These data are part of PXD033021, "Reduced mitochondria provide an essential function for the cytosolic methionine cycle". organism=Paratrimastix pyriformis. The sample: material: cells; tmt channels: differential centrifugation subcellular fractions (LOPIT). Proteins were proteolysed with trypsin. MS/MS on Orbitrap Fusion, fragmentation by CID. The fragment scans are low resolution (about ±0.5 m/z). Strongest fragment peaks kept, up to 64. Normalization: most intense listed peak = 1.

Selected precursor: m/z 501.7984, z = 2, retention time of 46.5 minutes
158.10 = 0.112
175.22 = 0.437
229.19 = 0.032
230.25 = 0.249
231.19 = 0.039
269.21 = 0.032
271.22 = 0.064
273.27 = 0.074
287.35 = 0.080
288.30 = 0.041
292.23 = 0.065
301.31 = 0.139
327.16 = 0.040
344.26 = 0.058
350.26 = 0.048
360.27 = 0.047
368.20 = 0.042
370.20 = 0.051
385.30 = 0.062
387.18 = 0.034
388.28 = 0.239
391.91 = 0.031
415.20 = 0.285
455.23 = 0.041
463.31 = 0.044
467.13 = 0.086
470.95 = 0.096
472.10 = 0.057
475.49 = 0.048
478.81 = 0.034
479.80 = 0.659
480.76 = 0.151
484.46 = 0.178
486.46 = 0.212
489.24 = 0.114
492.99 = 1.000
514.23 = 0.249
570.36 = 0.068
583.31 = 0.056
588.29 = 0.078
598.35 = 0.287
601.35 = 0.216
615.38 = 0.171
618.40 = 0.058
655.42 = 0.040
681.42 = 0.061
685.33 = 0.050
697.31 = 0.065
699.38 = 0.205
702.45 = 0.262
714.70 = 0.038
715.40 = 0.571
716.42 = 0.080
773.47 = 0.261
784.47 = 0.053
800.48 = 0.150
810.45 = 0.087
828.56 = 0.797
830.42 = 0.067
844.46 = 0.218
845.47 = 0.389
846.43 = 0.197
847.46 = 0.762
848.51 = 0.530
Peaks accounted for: y1 (175.22), y4 (489.24), y5 (588.29), y6 (702.45), b1 (301.31), b2 (415.20), b3 (514.23), b4 (601.35), b5 (715.40), b6 (828.56), y1-NH3 (158.10), y2-NH3 (271.22), y3-NH3 (385.30), y5-H2O (570.36), y6-NH3 (685.33), b4-H2O (583.31), b5-H2O (697.31), b6-H2O (810.45), a1 (273.27), a2 (387.18), a3 (486.46), a6 (800.48), prec-H2O++ (492.99), b5 13C (716.42)
Interpretation: [TMT6plex]-ANVSNLR
Confidence: 0.99
Other contenders: none
Modified residues: a TMT 6/10/11-plex tag on the N-terminus
Chemical formula: C39[13C]4H76N13[15N]O13
Calculated mass: 1001.5821 Da
Precursor error: +0.2 ppm
Intensity explained: 47%
Bond coverage: 6 of 6
Neutral mass: 1001.582 Da